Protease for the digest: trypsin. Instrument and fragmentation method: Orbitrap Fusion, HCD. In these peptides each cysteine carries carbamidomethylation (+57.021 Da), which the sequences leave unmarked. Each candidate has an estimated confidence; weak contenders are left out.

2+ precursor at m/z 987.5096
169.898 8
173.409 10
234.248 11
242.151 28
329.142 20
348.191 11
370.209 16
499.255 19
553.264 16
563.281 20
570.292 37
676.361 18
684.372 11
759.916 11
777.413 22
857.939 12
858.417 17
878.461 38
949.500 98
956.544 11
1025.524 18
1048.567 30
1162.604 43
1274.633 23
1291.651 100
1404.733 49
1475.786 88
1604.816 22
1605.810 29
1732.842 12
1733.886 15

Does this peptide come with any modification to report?
No, none.

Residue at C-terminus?
Lysine (K)

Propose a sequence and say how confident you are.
{"LQQEAIENVATTLNTSNK": "99%"}

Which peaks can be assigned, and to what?
y3 at 348.191; y5 at 563.281; y6 at 676.361; y7 at 777.413; y8 at 878.461; y9 at 949.500; y10 at 1048.567; y11 at 1162.604; y12 at 1291.651; y13 at 1404.733; y14 at 1475.786; y15 at 1604.816; b2 at 242.151; b3 at 370.209; b4 at 499.255; b5 at 570.292; b9 at 1025.524; y12-NH3 at 1274.633; y16-H2O++ at 857.939; y16-NH3++ at 858.417; b5-NH3 at 553.264; y15 iso1 at 1605.810

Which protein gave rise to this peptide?
L-glutamate gamma-semialdehyde dehydrogenase (rocA2, A0A0D8FUP3), residues 478 to 495.

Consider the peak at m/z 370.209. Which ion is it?
The ion b3 gives the peak at m/z 370.209; it corresponds to the first 3 residues (LQQ), charge 1+.